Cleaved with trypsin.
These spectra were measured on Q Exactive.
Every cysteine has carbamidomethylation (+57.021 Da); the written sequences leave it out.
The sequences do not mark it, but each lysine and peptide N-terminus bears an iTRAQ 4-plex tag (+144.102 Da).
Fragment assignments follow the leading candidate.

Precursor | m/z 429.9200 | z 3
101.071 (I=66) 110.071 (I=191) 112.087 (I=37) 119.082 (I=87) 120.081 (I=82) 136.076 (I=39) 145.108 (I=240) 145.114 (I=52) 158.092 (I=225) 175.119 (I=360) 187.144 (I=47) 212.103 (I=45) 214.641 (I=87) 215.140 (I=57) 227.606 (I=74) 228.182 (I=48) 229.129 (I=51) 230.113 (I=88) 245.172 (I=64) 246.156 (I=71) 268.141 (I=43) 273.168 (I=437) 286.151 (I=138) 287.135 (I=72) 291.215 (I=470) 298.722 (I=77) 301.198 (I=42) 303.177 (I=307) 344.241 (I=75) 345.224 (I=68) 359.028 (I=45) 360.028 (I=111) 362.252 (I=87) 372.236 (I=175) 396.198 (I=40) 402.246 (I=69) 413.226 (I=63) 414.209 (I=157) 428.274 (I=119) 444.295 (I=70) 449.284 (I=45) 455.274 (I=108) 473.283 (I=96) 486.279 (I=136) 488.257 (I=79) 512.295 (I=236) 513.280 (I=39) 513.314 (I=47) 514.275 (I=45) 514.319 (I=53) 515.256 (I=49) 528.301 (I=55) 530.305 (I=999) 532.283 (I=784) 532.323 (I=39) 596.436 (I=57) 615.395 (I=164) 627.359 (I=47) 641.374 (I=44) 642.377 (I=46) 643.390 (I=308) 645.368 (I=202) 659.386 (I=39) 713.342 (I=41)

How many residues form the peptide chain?
The peptide has 11 residues.

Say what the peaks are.
Imm-Q = 101.071, Imm-R-NH3 = 112.087, cleaved tag = 145.108, y1-NH3 = 158.092, y1 = 175.119, internal-IT-CO = 187.144, internal-TQ-H2O = 212.103, internal-IT = 215.140, y2-NH3 = 229.129, internal-TQ = 230.113, a1 = 245.172, y2 = 246.156, b1 = 273.168, y3-NH3 = 286.151, internal-TQG = 287.135, y3 = 303.177, a2 = 344.241, b2 = 372.236, y4-H2O = 413.226, y4-NH3 = 414.209, b3-H2O = 455.274, b3 = 473.283, b4-H2O = 512.295, b4-NH3 = 513.280, y5-H2O = 514.275, y5-NH3 = 515.256, b4 = 530.305, y5 = 532.283, a5 = 615.395, y6-H2O = 627.359, b5 = 643.390, y6 = 645.368

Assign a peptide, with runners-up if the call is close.
QVTGIITQGAR 0.99

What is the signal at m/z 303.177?
That peak, m/z 303.177, is y3: the last 3 residues (GAR), charge 1+.

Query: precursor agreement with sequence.
The error is -3.6 ppm, given a calculated m/z of 429.9216.

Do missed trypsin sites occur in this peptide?
There are none.